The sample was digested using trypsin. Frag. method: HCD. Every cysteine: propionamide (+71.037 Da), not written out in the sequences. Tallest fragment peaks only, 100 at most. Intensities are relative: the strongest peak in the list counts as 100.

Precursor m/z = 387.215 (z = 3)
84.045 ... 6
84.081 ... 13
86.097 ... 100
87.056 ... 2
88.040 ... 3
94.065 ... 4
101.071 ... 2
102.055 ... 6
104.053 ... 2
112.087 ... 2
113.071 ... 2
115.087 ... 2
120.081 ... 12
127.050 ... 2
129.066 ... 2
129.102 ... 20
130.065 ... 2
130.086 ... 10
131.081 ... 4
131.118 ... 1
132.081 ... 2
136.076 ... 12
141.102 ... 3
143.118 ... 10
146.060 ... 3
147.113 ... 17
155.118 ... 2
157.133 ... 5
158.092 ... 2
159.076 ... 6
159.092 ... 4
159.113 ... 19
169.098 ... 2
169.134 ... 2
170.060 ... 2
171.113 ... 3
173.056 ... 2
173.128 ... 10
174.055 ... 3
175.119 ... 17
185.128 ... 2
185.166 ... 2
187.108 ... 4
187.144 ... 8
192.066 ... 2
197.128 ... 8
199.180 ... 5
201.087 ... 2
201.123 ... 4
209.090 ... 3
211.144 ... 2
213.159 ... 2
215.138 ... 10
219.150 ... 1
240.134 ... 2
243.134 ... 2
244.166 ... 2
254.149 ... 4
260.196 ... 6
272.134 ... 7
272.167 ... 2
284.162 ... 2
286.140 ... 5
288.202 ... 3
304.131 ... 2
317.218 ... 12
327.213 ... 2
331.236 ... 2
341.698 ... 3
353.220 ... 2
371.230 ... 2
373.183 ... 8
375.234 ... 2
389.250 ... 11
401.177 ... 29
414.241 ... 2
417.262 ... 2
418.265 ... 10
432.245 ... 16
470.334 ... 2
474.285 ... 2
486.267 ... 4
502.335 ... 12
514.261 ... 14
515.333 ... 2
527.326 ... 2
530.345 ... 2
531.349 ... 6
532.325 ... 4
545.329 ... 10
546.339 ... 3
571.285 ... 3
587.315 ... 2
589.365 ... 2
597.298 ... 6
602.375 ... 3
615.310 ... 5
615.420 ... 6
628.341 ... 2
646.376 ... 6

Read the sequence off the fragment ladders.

Since the precursor at m/z 387.215 has charge 3+, its neutral mass is 1158.623 Da.

y ladder (C-terminus first), start = water + proton (19.018):
y1 147.113: +128.095 = K
y2 260.196: +113.083 = L/I
y3 317.218: +57.022 = G
y4 432.245: +115.027 = D
y5 545.329: +113.084 = L/I
y6 646.376: +101.047 = T
From the end of the y ladder to the whole peptide (MH+): 513.25 = a stretch that the mass alone does not identify

b ions in order from the N-terminus, measured from a proton (1.007):
b2 272.134: +271.127 = a mass that would fit D + R
b3 401.177: +129.043 = E
b4 514.261: +113.084 = L/I
b5 615.310: +101.049 = T

Reading, N- to C-terminus: [271.127 Da]ELTLDGLK (unresolved stretches are given as masses). L stands for leucine or isoleucine, which have the same mass.

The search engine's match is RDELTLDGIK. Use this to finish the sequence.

Gap 271.127 -> RD (271.128)
Peptide mass: 1158.624 Da (calculated).

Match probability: 99%
Fragment matches: immonium L/I at 86.097, b3 at 401.177, y1-18 at 129.102, y3^2 at 159.113, y1 at 147.113, y4 at 432.245, b4 at 514.261, immonium K-17 at 84.081, y3 at 317.218, GI-28 internal at 143.118, LT internal at 215.138, y5 at 545.329, y1-17 at 130.086, LT-18 internal at 197.128, LT-28 internal at 187.144, a3 at 373.183, b2 at 272.134, immonium E at 102.055, y6 at 646.376, b5-18 at 597.298, immonium E-18 at 84.045, y2 at 260.196, b5 at 615.310, LDG internal at 286.140, a4 at 486.267, GI internal at 171.113, immonium D at 88.040, EL internal at 243.134, y7-18^2 at 371.230, a5 at 587.315, immonium R-17 at 112.087, DG internal at 173.056